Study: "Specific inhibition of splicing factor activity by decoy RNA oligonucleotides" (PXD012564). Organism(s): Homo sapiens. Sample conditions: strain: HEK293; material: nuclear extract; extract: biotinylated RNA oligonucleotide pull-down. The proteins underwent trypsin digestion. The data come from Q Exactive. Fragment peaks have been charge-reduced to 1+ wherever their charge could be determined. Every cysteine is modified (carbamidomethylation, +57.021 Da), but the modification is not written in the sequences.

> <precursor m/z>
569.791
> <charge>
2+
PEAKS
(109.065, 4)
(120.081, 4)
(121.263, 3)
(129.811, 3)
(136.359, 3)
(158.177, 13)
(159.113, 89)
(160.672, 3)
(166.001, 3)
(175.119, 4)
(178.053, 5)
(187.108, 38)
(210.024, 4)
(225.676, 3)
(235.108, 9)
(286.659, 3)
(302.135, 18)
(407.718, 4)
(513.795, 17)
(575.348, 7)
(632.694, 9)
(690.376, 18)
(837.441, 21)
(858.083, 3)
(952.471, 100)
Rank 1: SVDFDSLTVR
Estimated confidence: 0.99
Lower-ranked matches: none
Elemental formula: C49H79N13O18; Bond coverage: 5 of 9; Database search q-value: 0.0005; Order taken from the database: S1-V2, S6-V9
Fragment assignments: 175.119 -> y1+, 575.348 -> y5+, 690.376 -> y6+, 837.441 -> y7+, 952.471 -> y8+, 187.108 -> b2+, 302.135 -> b3+, 159.113 -> a2+, 120.081 -> imm. F